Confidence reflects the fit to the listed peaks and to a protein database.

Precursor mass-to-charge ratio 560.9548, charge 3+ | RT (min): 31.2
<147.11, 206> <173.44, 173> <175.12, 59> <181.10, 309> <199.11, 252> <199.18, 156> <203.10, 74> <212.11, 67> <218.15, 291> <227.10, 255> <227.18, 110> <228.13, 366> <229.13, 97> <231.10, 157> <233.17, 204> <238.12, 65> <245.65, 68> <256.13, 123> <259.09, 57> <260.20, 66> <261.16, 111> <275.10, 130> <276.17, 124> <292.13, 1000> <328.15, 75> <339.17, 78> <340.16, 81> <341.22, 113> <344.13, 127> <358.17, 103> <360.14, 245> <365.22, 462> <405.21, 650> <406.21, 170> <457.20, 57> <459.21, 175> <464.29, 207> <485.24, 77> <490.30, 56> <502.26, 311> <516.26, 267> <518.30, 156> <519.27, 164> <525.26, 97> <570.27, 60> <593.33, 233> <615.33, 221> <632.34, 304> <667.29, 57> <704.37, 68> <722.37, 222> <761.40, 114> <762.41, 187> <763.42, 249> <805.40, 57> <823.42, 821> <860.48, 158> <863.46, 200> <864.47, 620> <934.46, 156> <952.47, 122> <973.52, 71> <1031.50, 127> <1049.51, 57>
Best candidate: YQLINPETEEVFAK
Reliability: 99%
Also possible: n/a
Mods: none | Intensity explained: 63% | Bond coverage: 12 of 13 | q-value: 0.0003 | Source protein: Acetate kinase (ackA, Q8RED7) | Organism: Fusobacterium nucleatum | Precursor neutral mass: 1679.843 Da
Peak assignments: 147.11 = y1 | 199.11 = int PE-CO | 199.18 = int LI-CO | 203.10 = int ET-CO | 212.11 = int NP | 218.15 = y2 | 227.10 = int PE | 227.18 = int LI | 228.13 = int IN | 231.10 = int ET | 259.09 = int EE | 275.10 = b2-NH3 | 292.13 = b2 | 328.15 = int PET | 341.22 = int LIN | 360.14 = int ETE | 365.22 = y3 | 405.21 = b3 | 459.21 = int TEEV | 464.29 = y4 | 490.30 = a4 | 516.26 = y9-H2O²⁺ | 518.30 = b4 | 525.26 = y9²⁺ | 593.33 = y5 | 632.34 = b5 | 704.37 = y6-H2O | 722.37 = y6 | 805.40 = y7-H2O | 823.42 = y7 | 934.46 = y8-H2O | 952.47 = y8 | 1031.50 = y9-H2O | 1049.51 = y9

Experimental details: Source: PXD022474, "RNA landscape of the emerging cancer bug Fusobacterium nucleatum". Biological source: Fusobacterium nucleatum subsp. nucleatum ATCC 23726. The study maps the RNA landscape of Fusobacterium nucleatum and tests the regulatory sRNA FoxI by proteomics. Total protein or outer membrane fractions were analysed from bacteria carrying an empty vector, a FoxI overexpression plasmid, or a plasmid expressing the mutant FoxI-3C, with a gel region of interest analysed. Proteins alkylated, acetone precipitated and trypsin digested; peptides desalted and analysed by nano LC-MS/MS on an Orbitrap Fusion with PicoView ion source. Digested with trypsin. The instrument in this experiment was Orbitrap Fusion; ions were fragmented by HCD.